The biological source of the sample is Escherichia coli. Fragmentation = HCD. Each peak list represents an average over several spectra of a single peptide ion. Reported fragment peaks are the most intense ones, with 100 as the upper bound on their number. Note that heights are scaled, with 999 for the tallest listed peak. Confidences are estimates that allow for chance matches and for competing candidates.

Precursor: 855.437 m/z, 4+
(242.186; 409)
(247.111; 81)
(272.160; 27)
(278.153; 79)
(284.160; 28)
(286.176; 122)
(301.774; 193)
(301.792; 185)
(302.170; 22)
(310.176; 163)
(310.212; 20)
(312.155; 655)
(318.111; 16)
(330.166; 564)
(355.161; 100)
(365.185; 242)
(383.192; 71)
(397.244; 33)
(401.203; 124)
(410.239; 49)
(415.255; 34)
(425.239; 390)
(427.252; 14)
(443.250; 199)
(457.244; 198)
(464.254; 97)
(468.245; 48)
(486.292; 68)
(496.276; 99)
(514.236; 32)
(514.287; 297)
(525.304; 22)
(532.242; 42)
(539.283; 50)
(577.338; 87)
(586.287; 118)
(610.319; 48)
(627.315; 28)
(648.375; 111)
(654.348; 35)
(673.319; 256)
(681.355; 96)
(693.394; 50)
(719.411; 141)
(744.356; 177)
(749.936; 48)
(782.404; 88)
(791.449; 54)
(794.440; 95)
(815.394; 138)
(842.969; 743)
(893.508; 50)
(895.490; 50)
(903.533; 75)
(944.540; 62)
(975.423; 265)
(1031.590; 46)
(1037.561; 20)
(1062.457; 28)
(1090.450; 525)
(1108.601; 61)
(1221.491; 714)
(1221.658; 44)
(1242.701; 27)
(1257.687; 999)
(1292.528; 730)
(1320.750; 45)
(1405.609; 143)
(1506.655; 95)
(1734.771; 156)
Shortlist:
1) LAVIAEAVKAAGYELGKDITLAMDC[Carbamidomethyl]AASEFYK	90%
Modifications: carbamidomethylation on C25
Elemental formula: C153H244N36O48S2
Theoretical neutral mass: 3417.7200 Da
Intensity explained: 47%
Bonds covered: 13 of 31
Protein match: Enolase (eno, P0A6P9)
Species: Escherichia coli
Order not shown by the fragments: L1-K17, D18-I19, Y31-K32
Assigned peaks:
| m/z | ion |
|---|---|
| 286.18 | internal-TLA |
| 310.18 | y2 |
| 312.16 | internal-DIT-H2O |
| 318.11 | internal-AMD |
| 330.17 | internal-DIT |
| 443.25 | internal-DITL |
| 457.24 | y3 |
| 586.29 | y4 |
| 673.32 | y5 |
| 744.36 | y6 |
| 815.39 | y7 |
| 975.42 | y8 |
| 1090.45 | y9 |
| 1221.49 | y10 |
| 1292.53 | y11 |
| 1405.61 | y12 |
| 1506.66 | y13 |
| 1734.77 | y15 |